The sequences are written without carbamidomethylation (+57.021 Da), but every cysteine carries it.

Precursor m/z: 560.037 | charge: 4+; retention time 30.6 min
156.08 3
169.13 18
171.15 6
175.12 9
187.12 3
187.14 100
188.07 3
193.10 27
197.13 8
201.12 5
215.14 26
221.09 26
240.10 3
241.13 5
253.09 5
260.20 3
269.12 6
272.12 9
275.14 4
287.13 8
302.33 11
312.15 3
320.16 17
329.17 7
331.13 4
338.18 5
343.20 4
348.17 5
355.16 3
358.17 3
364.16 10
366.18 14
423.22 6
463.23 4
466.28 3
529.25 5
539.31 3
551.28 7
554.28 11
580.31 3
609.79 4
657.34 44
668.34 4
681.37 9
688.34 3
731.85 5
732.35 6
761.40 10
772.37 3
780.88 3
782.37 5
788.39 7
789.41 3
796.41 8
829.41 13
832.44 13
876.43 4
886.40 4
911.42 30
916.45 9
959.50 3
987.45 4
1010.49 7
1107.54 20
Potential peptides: {"TLLDHPPVEQPVDDSQKYR": "99%"}
PTMs: none
Calculated monoisotopic mass: 2236.1124 Da
Explained intensity: 49%
Bonds covered: 10 of 18
Precursor neutral mass: 2236.119 Da
Stretches of unproven order: T1-L2, L3-H5, P7-Q10, S15-Q16
Fragment matches: a2 187.14 | y7 911.42 | b2 215.14 | y9 1107.54 | int LDH 366.18 | y14^2 829.41 | y9^2 554.28 | y5 681.37 | y1 175.12 | b2-18 197.13 | int PPVEQ 551.28 | y8 1010.49 | int PPVE 423.22 | y2 338.18 | int DH 253.09 | y10-17^2 609.79 | int LDHP 463.23 | int DSQ 331.13 | y13-17^2 772.37 | y3 466.28 | b5 580.31 | b18^3 688.34 | int EQP 355.16 | y13^2 780.88 | int PVD 312.15

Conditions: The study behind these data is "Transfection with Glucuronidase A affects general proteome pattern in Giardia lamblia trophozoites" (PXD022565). Sample: Giardia duodenalis assemblage B. Sample details: strain: WBC6; material: trophozoites; genotype: wild type (untransfected); medium: modified TYI-S-33. The digesting enzyme was trypsin. Run on Q Exactive HF, fragmented with HCD.